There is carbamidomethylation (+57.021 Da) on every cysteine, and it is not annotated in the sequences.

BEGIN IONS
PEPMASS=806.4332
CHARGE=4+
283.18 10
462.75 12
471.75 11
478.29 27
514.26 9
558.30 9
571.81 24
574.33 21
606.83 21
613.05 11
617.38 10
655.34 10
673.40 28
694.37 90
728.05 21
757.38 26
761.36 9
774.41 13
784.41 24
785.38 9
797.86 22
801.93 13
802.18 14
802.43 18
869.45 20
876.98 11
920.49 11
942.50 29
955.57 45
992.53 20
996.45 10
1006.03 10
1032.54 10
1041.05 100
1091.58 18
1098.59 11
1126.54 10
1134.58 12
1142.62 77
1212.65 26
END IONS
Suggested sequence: none found

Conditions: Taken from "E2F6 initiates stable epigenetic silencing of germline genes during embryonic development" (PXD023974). The sample was sourced from Mus musculus. The sample: strain: E14TG2a embryonic stem cells; material: nuclear extract; genotype: 3xHA-E2F6 expressing; treatment: anti-HA immunoprecipitation. Note that the instrument was Q Exactive Plus.